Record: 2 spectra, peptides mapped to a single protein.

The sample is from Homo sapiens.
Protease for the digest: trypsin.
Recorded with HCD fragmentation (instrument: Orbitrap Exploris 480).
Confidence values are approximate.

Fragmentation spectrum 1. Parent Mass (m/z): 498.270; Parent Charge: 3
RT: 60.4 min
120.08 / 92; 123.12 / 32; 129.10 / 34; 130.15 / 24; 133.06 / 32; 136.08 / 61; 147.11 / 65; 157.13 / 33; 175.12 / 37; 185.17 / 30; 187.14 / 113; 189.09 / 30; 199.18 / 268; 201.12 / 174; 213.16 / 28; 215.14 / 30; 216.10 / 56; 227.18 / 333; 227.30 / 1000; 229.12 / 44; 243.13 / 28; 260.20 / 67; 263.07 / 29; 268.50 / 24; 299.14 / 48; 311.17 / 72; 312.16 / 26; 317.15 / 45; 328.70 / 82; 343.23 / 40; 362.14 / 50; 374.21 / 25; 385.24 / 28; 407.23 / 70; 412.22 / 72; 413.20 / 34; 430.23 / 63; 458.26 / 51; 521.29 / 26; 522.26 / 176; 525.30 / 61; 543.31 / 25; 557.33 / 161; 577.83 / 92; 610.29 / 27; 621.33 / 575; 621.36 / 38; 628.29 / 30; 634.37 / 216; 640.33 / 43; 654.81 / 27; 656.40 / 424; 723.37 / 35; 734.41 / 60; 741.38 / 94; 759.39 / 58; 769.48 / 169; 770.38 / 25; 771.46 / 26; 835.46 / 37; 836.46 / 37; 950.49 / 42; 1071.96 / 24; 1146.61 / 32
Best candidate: ISQTIDTIVDM(+15.99)IK
Conf.: confident
Assignments: 147.11 y1, 260.20 y2, 407.23 y3, 522.26 y4, 621.33 y5, 311.17 y5++, 734.41 y6, 835.46 y7, 950.49 y8, 201.12 b2, 430.23 b4, 543.31 b5, 759.39 b7, 129.10 y1-H2O, 343.23 y3-CH4SO, 458.26 y4-CH4SO, 557.33 y5-CH4SO, 771.46 y7-CH4SO, 1146.61 y10-H2O, 312.16 b3-NH3, 412.22 b4-H2O, 413.20 b4-NH3, 525.30 b5-H2O, 640.33 b6-H2O, 741.38 b7-H2O, 299.14 SQT-H2O internal, 317.15 SQT internal, 362.14 VDM(+15.99) internal, 836.46 y7 M+1

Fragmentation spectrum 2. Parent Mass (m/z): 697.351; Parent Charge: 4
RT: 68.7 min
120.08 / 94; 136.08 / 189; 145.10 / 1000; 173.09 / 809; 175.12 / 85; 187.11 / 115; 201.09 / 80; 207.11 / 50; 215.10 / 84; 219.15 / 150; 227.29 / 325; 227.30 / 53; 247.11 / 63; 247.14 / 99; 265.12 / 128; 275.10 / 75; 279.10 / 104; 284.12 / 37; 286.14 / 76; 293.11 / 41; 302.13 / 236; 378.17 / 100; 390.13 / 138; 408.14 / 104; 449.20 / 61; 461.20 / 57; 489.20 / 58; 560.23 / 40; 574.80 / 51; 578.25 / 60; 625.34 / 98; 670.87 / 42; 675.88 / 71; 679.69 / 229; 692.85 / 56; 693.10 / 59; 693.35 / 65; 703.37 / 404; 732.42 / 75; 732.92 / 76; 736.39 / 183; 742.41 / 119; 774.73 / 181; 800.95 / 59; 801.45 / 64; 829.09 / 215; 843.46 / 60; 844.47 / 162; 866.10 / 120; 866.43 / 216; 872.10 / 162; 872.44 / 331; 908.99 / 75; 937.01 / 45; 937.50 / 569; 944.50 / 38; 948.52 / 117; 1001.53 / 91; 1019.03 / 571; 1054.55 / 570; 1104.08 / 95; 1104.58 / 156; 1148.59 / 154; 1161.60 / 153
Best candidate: TAEYDVAYGESHLFRVPSYQ(+0.98)ALLR
Conf.: fairly confident
Assignments: 175.12 y1, 948.52 y8, 675.88 y11++, 732.42 y12++, 800.95 y13++, 844.47 y14++, 908.99 y15++, 937.50 y16++, 625.34 y16+++, 1019.03 y17++, 679.69 y17+++, 1054.55 y18++, 703.37 y18+++, 1104.08 y19++, 736.39 y19+++, 1161.60 y20++, 774.73 y20+++, 829.09 y21+++, 872.10 y22+++, 173.09 b2, 302.13 b3, 284.12 b3-H2O, 145.10 a2, 692.85 parent-H2O++++, 693.10 parent-NH3++++, 187.11 DV-CO internal, 201.09 AE internal, 215.10 DV internal, 265.12 EY-CO internal, 275.10 EY-H2O internal, 279.10 YD internal, 286.14 DVA internal, 293.11 EY internal, 378.17 YDV internal, 390.13 EYD-H2O internal, 408.14 EYD internal, 449.20 YDVA internal, 120.08 immonium F, 136.08 immonium Y, 693.35 parent-NH3++++ M+1, 732.92 y12++ M+1, 801.45 y13++ M+1, 872.44 y22+++ M+1, 1104.58 y19++ M+1

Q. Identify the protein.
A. Collagen alpha-1(VI) chain (COL6A1, P12109).

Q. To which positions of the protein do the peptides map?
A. ISQTIDTIVDMIK (228-240), TAEYDVAYGESHLFRVPSYQALLR (991-1014).

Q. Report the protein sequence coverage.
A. 4% of the protein: 37 of 1028 residues.